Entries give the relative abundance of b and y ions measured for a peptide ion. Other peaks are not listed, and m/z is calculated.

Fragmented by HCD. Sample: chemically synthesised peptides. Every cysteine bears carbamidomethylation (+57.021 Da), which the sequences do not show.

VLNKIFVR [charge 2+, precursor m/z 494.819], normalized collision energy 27
175.119 13 y1
213.160 38 b2
274.187 5 y2
327.203 13 b3
331.721 5 y5++
388.742 77 y6++
421.256 38 y3
445.285 72 y7++
455.298 8 b4
534.340 69 y4
568.382 8 b5
662.435 33 y5
776.478 100 y6
814.519 3 b7
889.562 8 y7

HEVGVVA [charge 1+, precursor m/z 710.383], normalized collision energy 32
189.123 5 y2
267.109 100 b2
366.177 31 b3
423.199 40 b4
522.267 68 b5
621.336 33 b6

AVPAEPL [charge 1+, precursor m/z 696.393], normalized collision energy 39
132.102 16 y1
171.113 6 b2
229.155 100 y2
268.166 6 b3
339.203 3 b4
358.197 4 y3
468.245 6 b5
526.287 27 y5

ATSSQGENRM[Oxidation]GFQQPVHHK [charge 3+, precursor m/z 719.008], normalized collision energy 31
147.113 7 y1
173.092 43 b2
284.172 29 y2
309.180 7 y5++
347.156 3 b4
421.231 24 y3
475.215 7 b5
520.299 2 y4
617.352 59 y5
690.851 7 y11++
705.807 3 b13++
747.873 20 y12++
769.836 5 b14++
812.394 12 y13++
840.905 100 y14++
904.934 38 y15++
931.423 7 b9
936.426 6 b17++
948.450 39 y16++
991.966 86 y17++
1042.490 2 y18++
1077.559 3 y9
1282.548 5 b12

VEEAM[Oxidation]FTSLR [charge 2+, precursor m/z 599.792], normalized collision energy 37
175.119 34 y1
229.118 93 b2
288.203 11 y2
358.161 18 b3
375.235 37 y3
385.697 4 y6++
429.198 4 b4
476.283 58 y4
623.351 100 y5
770.387 22 y6
841.424 26 y7
970.466 27 y8
1099.509 8 y9

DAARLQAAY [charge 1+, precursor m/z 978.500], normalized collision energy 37
182.081 14 y1
187.071 80 b2
253.118 7 y2
258.108 54 b3
414.210 68 b4
527.294 18 b5
655.352 13 b6
721.399 12 y6
726.389 10 b7
797.426 16 b8
863.473 100 y8

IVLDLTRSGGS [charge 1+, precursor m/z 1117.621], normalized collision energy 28
213.160 4 b2
441.271 10 b4
463.226 5 y5
554.355 4 b5
564.274 7 y6
655.403 3 b6
677.358 100 y7
792.385 6 y8
811.504 20 b7
898.536 9 b8
905.469 4 y9
955.557 3 b9
1012.579 8 b10

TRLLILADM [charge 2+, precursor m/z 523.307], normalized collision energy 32
150.058 87 y1
258.156 4 b2
265.085 81 y2
299.208 2 b5++
336.122 6 y3
355.750 3 b6++
371.240 3 b3
391.268 2 b7++
449.206 4 y4
484.324 28 b4
597.408 100 b5
710.492 88 b6
781.529 86 b7
896.556 99 b8

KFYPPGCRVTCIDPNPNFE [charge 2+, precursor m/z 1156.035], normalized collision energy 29
276.171 5 b2
295.129 6 y2
409.172 4 y3
439.234 32 b3
506.225 100 y4
536.287 5 b4
717.320 85 y6
740.365 3 b12++
797.879 19 b13++
832.347 11 y7
846.405 6 b14++
903.427 39 b15++
936.922 82 y16++
951.953 4 b16++
1008.975 20 b17++
1018.454 14 y17++
1082.509 24 b18++
1594.750 15 b13

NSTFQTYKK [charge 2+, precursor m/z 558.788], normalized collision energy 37
147.113 57 y1
202.082 59 b2
275.208 54 y2
303.130 7 b3
407.727 19 y6++
438.271 36 y3
458.250 12 y7++
501.766 18 y8++
539.319 70 y4
667.377 50 y5
814.446 100 y6
915.493 62 y7
1002.525 26 y8

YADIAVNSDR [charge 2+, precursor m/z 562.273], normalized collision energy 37
175.119 31 y1
235.108 32 b2
290.146 3 y2
350.135 61 b3
377.178 4 y3
491.221 22 y4
590.289 47 y5
661.326 100 y6
774.410 37 y7
889.437 69 y8
960.474 29 y9

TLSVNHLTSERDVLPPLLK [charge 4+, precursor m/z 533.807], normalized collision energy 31
147.113 20 y1
187.144 83 y3++
215.139 15 b2
260.197 10 y2
284.197 2 y5++
470.334 2 y4
477.256 5 b9++
539.982 5 y14+++
567.386 9 y5
577.997 15 y15+++
611.019 5 y16+++
633.874 2 y11++
640.030 100 y17+++
652.341 2 b6
677.725 9 y18+++
680.471 2 y6
684.398 16 y12++
726.876 4 b13++
740.940 11 y13++
783.418 5 b14++
809.470 8 y14++
866.491 11 y15++